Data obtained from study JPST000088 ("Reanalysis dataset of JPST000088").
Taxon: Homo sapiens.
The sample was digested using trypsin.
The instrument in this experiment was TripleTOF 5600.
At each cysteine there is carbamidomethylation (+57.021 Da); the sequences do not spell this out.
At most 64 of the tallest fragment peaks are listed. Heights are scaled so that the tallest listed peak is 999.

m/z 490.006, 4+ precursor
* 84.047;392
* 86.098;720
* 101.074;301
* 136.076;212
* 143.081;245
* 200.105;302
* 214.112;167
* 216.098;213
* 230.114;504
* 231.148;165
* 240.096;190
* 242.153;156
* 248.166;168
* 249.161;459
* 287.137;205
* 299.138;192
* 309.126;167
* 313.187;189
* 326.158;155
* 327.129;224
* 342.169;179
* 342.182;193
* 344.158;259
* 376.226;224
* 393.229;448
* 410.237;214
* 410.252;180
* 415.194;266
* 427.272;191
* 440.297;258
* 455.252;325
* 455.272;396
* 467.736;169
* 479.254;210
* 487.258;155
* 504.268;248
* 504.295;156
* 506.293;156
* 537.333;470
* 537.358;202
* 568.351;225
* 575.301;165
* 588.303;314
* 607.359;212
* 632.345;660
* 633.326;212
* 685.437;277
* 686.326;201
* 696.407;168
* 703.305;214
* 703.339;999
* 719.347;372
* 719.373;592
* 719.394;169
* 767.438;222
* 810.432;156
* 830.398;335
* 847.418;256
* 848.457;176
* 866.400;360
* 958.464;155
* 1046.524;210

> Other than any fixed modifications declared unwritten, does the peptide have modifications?
None to report.

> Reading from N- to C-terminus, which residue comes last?
K, that is, lysine.

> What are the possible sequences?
{"AAAQLLQSQAQQSGAQQTK": "very strong"}

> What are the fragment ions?
86.098 → imm L/I
632.345 → y(6)
719.373 → y(7)
455.272 → b(5)
830.398 → y(8)-NH3
415.194 → QSQA internal
344.158 → QSQ internal
847.418 → y(8)
504.268 → y(4)
143.081 → b(2)
568.351 → b(6)
376.226 → y(3)
216.098 → SGA internal
1046.524 → y(10)
287.137 → SQA internal
686.326 → y(13)-H2O++
342.182 → b(4)
427.272 → a(5)
313.187 → AQL internal
248.166 → y(2)
696.407 → b(7)
487.258 → y(4)-NH3
958.464 → y(9)-NH3